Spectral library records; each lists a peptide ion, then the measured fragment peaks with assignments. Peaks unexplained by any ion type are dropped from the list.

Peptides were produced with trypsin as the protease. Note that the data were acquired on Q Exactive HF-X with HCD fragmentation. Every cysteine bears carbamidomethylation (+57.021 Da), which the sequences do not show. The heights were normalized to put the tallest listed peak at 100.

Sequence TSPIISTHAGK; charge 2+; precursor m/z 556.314
129.104 100 y1-H2O
130.089 12 y1-NH3
147.115 22 y1
161.094 14 a2
189.089 10 b2
258.148 13 a3
462.276 63 y9++
600.319 23 y6
713.406 45 y7
826.491 10 y8
923.545 17 y9
P(correct): 0.99

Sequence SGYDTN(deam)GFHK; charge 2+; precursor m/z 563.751
110.073 11 imm(H)
129.104 30 y1-H2O
136.078 100 imm(Y)
145.063 11 b2
147.115 14 y1
284.175 10 y2
308.128 7 b3
488.269 13 y4
491.724 9 y8++
603.300 21 y5
801.357 10 y7-H2O
819.374 32 y7
982.436 7 y8
P(correct): 0.99

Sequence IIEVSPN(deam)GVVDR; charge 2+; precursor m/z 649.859
175.122 16 y1
199.183 78 a2
215.142 46 int(IE-CO)
227.178 53 b2
243.137 100 int(IE)
342.207 11 int(IEV)
356.223 45 b3
379.200 19 y7++
422.717 8 y8++
545.312 33 y5
660.339 31 y6
757.394 63 y7
844.427 32 y8
943.496 28 y9
1072.541 43 y10
P(correct): 0.99

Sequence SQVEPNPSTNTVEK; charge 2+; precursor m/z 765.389
129.104 4 y1-H2O
147.115 4 y1
198.089 3 b2-H2O
199.075 5 b2-NH3
212.106 9 int(PN)
216.101 100 b2
229.122 8 int(VE)
276.159 3 y2
297.160 4 b3-H2O
298.145 4 b3-NH3
315.171 53 b3
416.221 5 a4
426.201 4 b4-H2O
427.190 8 b4-NH3
444.216 22 b4
543.784 18 y10++
691.372 3 y6
875.461 32 y8
989.502 4 y9
1068.556 4 y10-H2O
1086.557 97 y10
1198.566 3 y11-NH3
1215.608 13 y11
1314.674 13 y12
P(correct): 0.99